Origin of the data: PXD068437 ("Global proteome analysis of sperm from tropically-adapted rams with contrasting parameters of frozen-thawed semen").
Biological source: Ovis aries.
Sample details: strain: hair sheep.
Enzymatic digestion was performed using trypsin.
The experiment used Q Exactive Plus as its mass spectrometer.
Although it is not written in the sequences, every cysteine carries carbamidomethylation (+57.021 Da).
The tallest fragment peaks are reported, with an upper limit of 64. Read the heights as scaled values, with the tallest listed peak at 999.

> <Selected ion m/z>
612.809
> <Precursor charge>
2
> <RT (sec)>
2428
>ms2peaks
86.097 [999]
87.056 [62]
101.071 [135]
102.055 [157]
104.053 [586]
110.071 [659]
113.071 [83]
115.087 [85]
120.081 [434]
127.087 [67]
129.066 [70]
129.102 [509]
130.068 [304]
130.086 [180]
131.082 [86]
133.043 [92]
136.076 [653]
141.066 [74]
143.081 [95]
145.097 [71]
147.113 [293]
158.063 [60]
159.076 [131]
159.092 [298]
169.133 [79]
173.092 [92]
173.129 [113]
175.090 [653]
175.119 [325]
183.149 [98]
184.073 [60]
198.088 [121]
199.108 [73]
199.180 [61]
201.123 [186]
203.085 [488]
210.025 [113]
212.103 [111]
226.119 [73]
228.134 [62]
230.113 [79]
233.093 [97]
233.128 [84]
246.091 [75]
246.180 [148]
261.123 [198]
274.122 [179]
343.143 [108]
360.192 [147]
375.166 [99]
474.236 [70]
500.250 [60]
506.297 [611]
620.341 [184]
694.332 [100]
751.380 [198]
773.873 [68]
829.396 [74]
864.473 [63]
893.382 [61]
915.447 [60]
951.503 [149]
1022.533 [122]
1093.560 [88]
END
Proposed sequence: MAASLMNPYVK (99%)
PTMs: none
Molecular formula: C54H89N13O15S2
Precursor neutral mass: 1223.603 Da
Residues the ladder does not order: P8-Y9
Peak labels: 147.113 [y_1 +K], 246.180 [y_2 +V], 506.297 [y_4 +PY], 620.341 [y_5 +N], 751.380 [y_6 +M], 864.473 [y_7 +L], 951.503 [y_8 +S], 1022.533 [y_9 +A], 1093.560 [y_10 +A], 203.085 [b_2 +MA], 274.122 [b_3 +A], 474.236 [b_5 +SL], 129.102 [y_1-H2O], 130.086 [y_1-NH3], 343.143 [b_4-H2O], 175.090 [a_2], 115.087 [int AA-CO], 131.082 [int AS-CO], 141.066 [int AS-H2O], 143.081 [int AA], 159.076 [int AS], 173.129 [int SL-CO], 201.123 [int SL], 212.103 [int NP], 230.113 [int AAS], 233.128 [int PY-CO], 246.091 [int MN], 261.123 [int PY], 360.192 [int PYV], 375.166 [int NPY], 86.097 [immonium L/I], 87.056 [immonium N], 104.053 [immonium M], 136.076 [immonium Y]